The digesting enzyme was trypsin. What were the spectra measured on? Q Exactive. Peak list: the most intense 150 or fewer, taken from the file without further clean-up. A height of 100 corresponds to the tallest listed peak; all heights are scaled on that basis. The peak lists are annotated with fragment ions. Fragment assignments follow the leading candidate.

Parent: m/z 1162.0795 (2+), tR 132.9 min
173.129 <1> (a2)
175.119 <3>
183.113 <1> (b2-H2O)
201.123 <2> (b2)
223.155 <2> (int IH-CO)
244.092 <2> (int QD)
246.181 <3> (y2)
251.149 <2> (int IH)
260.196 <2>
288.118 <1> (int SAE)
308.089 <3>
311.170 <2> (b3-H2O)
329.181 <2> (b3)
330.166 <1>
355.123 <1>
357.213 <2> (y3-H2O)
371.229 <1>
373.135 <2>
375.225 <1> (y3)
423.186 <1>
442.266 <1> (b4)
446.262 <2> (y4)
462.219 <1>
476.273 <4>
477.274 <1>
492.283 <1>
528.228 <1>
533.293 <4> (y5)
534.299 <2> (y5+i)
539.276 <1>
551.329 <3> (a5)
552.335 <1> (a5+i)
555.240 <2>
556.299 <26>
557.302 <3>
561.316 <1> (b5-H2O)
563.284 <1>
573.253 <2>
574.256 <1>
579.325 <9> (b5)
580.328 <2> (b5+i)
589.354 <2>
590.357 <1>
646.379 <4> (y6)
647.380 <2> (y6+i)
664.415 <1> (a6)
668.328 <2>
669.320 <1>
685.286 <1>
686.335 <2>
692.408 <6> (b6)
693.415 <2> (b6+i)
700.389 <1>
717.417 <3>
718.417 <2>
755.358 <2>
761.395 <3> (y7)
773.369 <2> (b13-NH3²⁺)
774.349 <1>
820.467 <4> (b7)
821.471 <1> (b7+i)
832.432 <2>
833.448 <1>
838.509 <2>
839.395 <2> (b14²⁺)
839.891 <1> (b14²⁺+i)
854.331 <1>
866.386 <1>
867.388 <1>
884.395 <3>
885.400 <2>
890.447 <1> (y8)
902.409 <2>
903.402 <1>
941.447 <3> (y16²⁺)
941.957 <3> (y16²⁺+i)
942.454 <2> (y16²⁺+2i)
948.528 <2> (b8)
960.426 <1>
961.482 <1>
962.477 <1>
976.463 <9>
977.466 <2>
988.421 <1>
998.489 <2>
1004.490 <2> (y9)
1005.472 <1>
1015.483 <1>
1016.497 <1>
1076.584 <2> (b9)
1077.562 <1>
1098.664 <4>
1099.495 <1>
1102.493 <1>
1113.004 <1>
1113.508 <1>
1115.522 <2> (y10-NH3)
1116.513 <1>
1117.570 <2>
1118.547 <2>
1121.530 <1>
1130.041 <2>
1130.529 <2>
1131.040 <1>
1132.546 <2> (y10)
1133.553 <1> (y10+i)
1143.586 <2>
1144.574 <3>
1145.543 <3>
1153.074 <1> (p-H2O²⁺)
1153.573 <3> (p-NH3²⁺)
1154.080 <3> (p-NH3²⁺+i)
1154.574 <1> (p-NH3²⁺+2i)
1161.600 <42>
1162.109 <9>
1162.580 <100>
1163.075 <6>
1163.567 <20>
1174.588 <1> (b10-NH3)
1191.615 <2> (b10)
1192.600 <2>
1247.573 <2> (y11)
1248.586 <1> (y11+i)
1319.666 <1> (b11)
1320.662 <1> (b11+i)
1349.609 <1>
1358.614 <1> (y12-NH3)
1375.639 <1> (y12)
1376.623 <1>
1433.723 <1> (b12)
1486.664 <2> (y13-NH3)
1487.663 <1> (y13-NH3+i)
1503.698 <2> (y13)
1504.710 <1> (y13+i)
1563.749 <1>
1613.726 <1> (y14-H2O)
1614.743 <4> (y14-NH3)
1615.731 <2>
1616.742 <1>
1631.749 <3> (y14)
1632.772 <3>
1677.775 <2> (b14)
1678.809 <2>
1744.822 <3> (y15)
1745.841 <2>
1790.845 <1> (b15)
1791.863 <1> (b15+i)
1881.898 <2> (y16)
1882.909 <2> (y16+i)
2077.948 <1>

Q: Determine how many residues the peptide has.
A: 20 residues.

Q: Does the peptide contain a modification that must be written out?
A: No, none to report.

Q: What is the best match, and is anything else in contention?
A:
#1 LSQIHIQQQDQNEDLSAEVK | 99%

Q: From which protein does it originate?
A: Dynactin 3 (P22) (dctn3, Q6GQL6), residues 131 to 150.

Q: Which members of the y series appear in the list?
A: y2, y3, y4, y5, y6, y7, y8, y9, y10, y11, y12, y13, y14, y15 and y16.

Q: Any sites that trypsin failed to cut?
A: No, none.